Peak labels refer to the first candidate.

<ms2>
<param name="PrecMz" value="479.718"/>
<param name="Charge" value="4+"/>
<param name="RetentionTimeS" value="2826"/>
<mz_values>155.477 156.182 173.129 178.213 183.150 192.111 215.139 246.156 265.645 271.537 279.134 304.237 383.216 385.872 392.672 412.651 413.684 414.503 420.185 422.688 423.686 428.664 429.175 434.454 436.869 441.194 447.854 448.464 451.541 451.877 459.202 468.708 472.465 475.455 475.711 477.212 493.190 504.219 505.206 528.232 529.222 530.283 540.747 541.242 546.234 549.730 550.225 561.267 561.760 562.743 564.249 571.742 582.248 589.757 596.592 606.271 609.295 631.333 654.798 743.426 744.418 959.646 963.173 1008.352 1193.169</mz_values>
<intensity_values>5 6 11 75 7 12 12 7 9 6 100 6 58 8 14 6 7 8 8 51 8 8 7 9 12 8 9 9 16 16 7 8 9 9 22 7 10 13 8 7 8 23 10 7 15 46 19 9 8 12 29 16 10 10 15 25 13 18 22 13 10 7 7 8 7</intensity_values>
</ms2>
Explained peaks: y_3 (383.216) | b_5 (564.249) | y_4 (530.283) | y_5 (631.333) | y_11+++ isotope (451.877) | y_11+++ (451.541) | y_9++ (571.742) | y_15+++ (596.592) | b_5-H2O (546.234) | y_9-H2O++ (562.743) | y_3++ (192.111) | precursor-NH3++++ (475.455) | y_4++ (265.645) | b_4-H2O (459.202) | b_4 (477.212) | y_2 (246.156)
Proposed sequence: KC[+57.0215]STSPLLEAC[+57.0215]TFHRA plus a calcium ion in place of two protons (+37.947 Da), site not determined
Match probability: 0.90
Neutral mass: 1914.843 Da

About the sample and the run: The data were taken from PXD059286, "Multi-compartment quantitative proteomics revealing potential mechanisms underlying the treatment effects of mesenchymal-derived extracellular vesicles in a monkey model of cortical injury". Sample: Macaca mulatta. Recorded for this sample: material: depleted plasma; health: cortical injury of primary motor cortex; time: 14 days after injury (before second infusion). Digestion: trypsin. Measured on Orbitrap Fusion Lumos (HCD).